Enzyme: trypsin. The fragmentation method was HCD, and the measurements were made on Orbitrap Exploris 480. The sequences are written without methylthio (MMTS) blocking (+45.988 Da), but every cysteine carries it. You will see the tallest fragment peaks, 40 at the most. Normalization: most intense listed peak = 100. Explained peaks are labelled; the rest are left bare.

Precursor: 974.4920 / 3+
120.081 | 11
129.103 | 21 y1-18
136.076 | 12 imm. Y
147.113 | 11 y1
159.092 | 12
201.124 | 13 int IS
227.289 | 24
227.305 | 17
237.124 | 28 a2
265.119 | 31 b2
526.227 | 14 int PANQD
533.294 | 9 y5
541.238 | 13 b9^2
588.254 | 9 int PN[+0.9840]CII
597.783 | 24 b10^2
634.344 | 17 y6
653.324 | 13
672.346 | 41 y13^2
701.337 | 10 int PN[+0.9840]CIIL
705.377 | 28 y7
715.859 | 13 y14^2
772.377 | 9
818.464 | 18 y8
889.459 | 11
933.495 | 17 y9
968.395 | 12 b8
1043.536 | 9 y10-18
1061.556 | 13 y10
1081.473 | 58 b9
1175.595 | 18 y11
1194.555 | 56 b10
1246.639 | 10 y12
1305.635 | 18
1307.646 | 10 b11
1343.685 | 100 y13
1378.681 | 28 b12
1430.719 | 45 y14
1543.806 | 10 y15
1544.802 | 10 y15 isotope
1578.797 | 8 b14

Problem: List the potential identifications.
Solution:
1. TYVDKPN[+0.9840]CIILAISPANQDIATSDAIK: very likely, 90%